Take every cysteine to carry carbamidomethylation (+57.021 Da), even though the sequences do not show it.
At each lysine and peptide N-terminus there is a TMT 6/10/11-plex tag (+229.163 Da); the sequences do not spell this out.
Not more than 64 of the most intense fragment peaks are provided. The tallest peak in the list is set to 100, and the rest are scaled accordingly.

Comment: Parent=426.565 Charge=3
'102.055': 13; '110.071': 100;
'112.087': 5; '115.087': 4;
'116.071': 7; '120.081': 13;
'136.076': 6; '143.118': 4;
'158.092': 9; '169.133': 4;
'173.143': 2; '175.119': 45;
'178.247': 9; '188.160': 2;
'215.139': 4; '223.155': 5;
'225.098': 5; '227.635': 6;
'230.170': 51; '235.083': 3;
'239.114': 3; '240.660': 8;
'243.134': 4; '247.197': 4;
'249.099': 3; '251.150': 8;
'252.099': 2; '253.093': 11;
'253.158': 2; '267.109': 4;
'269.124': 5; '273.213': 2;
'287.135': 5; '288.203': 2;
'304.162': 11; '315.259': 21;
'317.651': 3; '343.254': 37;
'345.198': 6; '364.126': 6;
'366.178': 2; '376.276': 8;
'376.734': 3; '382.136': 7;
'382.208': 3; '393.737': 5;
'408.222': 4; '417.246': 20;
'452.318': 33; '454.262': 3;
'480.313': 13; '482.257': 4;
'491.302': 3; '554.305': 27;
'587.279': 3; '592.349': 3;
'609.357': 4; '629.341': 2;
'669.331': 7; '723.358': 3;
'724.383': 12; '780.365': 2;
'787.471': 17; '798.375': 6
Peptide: LHEDHLER
Assignment confidence: 0.99
Modified residues: only the fixed ones | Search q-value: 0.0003 | Protein match: Exosome complex component RRP41 (EXOSC4, Q9NPD3)
Assignments: E immonium (102.055); H immonium (110.071); R-NH3 immonium (112.087); y(1)-NH3 (158.092); y(1) (175.119); internal LE-CO (215.139); internal HL-CO (223.155); internal DH-CO (225.098); cleaved tag (230.170); internal HE-CO (239.114); b(2) 2+ (240.660); internal LE (243.134); internal HE-H2O (249.099); internal HL (251.150); internal DH (253.093); internal HE (267.109); y(2)-NH3 (287.135); y(2) (304.162); a(1) (315.259); b(1) (343.254); internal HED-H2O (364.126); internal DHL (366.178); internal HED (382.136); y(3) (417.246); a(2) (452.318); b(2) (480.313); y(4) (554.305); b(3) (609.357); y(5) (669.331); b(4) (724.383); y(6)-H2O (780.365); y(6) (798.375)

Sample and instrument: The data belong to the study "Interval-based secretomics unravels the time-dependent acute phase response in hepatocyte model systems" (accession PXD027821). Taxonomy: Homo sapiens. Sample details: material: secretome (cell culture supernatant). Proteins were proteolysed with trypsin. Analysis was carried out on Q Exactive.